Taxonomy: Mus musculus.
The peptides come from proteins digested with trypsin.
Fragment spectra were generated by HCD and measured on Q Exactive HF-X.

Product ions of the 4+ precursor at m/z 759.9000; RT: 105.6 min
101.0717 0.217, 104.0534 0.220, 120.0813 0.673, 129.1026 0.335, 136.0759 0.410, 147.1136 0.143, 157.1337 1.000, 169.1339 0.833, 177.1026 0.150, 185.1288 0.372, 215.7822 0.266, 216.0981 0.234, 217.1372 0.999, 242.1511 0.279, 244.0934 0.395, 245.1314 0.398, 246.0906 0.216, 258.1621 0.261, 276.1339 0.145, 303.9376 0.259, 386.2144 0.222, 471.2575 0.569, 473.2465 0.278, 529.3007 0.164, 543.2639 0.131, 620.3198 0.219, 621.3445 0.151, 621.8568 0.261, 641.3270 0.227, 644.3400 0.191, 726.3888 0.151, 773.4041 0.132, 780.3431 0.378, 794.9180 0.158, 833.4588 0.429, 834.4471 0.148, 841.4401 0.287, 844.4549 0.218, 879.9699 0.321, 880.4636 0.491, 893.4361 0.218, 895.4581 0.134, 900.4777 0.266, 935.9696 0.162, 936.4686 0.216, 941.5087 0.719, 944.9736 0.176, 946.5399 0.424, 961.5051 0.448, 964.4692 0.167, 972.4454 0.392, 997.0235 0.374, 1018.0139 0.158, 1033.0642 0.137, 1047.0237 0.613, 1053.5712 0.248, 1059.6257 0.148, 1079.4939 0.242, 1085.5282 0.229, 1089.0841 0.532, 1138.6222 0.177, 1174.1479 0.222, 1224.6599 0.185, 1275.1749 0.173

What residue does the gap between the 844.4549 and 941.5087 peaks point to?
A gap of 97.0538 fits proline (P), residue mass 97.0528.

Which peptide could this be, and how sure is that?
{"LMNETTAVALAYGIYKQDLPSLDEKPR": 0.99}

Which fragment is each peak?
a(2) at 217.1372, y(8) at 941.5087, y(8)^2+ at 471.2575, y(19)^2+ at 1089.0841, y(15)^2+ isotope at 880.4636, y(16)^2+ at 961.5051, imm(Y) at 136.0759, b(2) at 245.1314, y(17)^2+ at 997.0235, y(15)^2+ at 879.9699, int AVA at 242.1511, y(18)^2+ at 1053.5712, y(16)^3+ at 641.3270, y(21)^2+ at 1174.1479, imm(M) at 104.0534, y(7) at 844.4549, imm(Q) at 101.0717, y(5) at 644.3400, y(22)^2+ at 1224.6599, y(20)^2+ at 1138.6222, y(23)^2+ at 1275.1749, y(4) at 529.3007, y(13)^2+ at 794.9180, y(19)^3+ at 726.3888